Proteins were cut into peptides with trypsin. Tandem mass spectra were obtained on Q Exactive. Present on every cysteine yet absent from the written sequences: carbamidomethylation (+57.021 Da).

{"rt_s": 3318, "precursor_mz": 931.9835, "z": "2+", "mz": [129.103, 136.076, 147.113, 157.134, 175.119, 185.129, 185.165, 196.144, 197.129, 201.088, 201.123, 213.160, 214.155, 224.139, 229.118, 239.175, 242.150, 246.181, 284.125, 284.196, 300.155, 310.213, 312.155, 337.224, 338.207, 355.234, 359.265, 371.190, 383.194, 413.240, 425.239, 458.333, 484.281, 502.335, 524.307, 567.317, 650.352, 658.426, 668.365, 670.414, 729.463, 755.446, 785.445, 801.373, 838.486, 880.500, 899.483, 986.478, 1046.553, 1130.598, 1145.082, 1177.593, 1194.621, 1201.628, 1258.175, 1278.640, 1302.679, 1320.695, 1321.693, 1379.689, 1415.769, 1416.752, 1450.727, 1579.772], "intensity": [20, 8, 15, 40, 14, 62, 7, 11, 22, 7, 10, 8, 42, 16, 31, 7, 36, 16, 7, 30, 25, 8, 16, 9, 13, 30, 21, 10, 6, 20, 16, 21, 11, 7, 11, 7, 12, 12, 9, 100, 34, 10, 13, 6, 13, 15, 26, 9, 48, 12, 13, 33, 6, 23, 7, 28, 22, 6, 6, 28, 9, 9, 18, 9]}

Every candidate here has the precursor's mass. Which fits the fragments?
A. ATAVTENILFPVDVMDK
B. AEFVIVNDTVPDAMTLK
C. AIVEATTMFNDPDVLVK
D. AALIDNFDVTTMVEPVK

Choice C, AIVEATTMFNDPDVLVK. The counts of b and y ions that match are 1 for A, 3 for B, 17 for C and 4 for D.

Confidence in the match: very high
Peak labels:
  129.103 y_1-18
  147.113 y_1
  157.134 a_2
  185.129 b_2
  185.165 int IV-28
  201.088 int EA
  201.123 int VE-28
  213.160 int IV
  229.118 int VE
  246.181 y_2
  284.196 b_3
  300.155 int VEA
  312.155 int PDV
  359.265 y_3
  413.240 b_4
  425.239 int PDVL
  458.333 y_4
  484.281 b_5
  524.307 int PDVLV
  567.317 b_6-18
  668.365 b_7-18
  670.414 y_6
  785.445 y_7
  899.483 y_8
  1046.553 y_9
  1177.593 y_10
  1278.640 y_11
  1379.689 y_12
  1450.727 y_13
  1579.772 y_14